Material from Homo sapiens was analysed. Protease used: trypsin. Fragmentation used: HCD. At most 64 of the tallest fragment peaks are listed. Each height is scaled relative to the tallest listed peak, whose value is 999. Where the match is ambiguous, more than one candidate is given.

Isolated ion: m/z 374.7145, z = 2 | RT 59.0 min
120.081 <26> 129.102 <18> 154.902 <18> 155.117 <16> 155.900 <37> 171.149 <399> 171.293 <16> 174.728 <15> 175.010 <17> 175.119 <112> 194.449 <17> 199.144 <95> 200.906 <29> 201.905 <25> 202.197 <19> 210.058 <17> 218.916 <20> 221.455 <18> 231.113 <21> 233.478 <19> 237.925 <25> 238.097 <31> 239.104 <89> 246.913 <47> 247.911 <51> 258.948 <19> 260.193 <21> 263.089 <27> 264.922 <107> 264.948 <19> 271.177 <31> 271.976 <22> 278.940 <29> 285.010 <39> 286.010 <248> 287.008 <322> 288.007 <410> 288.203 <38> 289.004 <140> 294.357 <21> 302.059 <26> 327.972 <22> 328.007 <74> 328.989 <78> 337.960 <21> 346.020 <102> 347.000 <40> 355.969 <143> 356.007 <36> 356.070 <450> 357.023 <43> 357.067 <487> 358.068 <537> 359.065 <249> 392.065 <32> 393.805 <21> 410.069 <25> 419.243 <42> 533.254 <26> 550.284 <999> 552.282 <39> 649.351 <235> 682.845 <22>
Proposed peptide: VVMMIR - very high
Modifications: none
Formula: C32H61N9O7S2
Calculated monoisotopic mass: 747.4135 Da
Precursor mass error: +1.2 ppm
Cleavages seen: 5 of 5
Order taken from the database: none
Fragment ions:
120.081 <26>[none] 129.102 <18>[none] 154.902 <18>[none] 155.117 <16>[none] 155.900 <37>[none] 171.149 <399>[a2] 171.293 <16>[none] 174.728 <15>[none] 175.010 <17>[none] 175.119 <112>[y1] 194.449 <17>[none] 199.144 <95>[b2] 200.906 <29>[none] 201.905 <25>[none] 202.197 <19>[none] 210.058 <17>[none] 218.916 <20>[none] 221.455 <18>[none] 231.113 <21>[none] 233.478 <19>[none] 237.925 <25>[none] 238.097 <31>[none] 239.104 <89>[none] 246.913 <47>[none] 247.911 <51>[none] 258.948 <19>[none] 260.193 <21>[none] 263.089 <27>[none] 264.922 <107>[none] 264.948 <19>[none] 271.177 <31>[y2-NH3] 271.976 <22>[none] 278.940 <29>[none] 285.010 <39>[none] 286.010 <248>[none] 287.008 <322>[none] 288.007 <410>[none] 288.203 <38>[y2] 289.004 <140>[none] 294.357 <21>[none] 302.059 <26>[none] 327.972 <22>[none] 328.007 <74>[none] 328.989 <78>[none] 337.960 <21>[none] 346.020 <102>[none] 347.000 <40>[none] 355.969 <143>[none] 356.007 <36>[none] 356.070 <450>[none] 357.023 <43>[none] 357.067 <487>[none] 358.068 <537>[none] 359.065 <249>[none] 392.065 <32>[none] 393.805 <21>[none] 410.069 <25>[none] 419.243 <42>[y3] 533.254 <26>[y4-NH3] 550.284 <999>[y4] 552.282 <39>[none] 649.351 <235>[y5] 682.845 <22>[none]